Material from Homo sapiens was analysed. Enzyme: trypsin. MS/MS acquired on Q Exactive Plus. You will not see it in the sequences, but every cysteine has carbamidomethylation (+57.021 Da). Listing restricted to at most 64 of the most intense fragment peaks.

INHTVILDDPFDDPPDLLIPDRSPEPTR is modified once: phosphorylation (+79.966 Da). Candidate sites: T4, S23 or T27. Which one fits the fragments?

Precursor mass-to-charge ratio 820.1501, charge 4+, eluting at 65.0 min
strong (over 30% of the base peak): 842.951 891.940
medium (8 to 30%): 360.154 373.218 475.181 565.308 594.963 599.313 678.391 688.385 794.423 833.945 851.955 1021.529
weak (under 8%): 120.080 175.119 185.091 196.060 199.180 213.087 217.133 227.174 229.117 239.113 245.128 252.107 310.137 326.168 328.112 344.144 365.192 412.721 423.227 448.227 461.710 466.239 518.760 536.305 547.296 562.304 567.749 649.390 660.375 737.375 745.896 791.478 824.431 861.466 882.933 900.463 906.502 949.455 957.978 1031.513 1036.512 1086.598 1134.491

The site is S23: INHTVILDDPFDDPPDLLIPDRS[+79.9663]PEPTR. Supporting ion data: y3 at 373.218 and y5 at 599.313. Fit: S23, not T27. ion(s): b6 at 678.391, y15^2 at 891.940 and b9 at 1021.529 | fits: S23 | does not fit: T4.

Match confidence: 99%
Ion assignments: y1 = 175.119; y3 = 373.218; y5 = 599.313; y7^2 = 461.710; y9 = 1134.491; y9^2 = 567.749; y12^2 = 737.375; y15^2 = 891.940; y15^3 = 594.963; y16^2 = 949.455; b3 = 365.192; b4 = 466.239; b5 = 565.308; b6 = 678.391; b7 = 791.478; b8 = 906.502; b9 = 1021.529; y7-H3PO4 = 824.431; y7-H3PO4^2 = 412.721; y9-H3PO4 = 1036.512; y9-H3PO4^2 = 518.760; y12-H3PO4^2 = 688.385; y13-H3PO4^2 = 745.896; y14-H3PO4^2 = 794.423; y15-H3PO4^2 = 842.951; y15-H2O^2 = 882.933; y16-H3PO4^2 = 900.463; y17-H3PO4^2 = 957.978; y18-H3PO4^2 = 1031.513; b4-H2O = 448.227; b5-H2O = 547.296; b6-H2O = 660.375; internal DP-CO = 185.091; internal IL-CO = 199.180; internal DP = 213.087; internal PF-CO = 217.133; internal IL = 227.174; internal LD = 229.117; internal HT = 239.113; internal PF = 245.128; internal NH = 252.107; internal DPP = 310.137; internal PDL = 326.168; internal DDP = 328.112; internal LDD = 344.144; internal DPF = 360.154; internal DDPF = 475.181; internal PPDLL = 536.305; internal PPDLLI = 649.390; immonium F = 120.080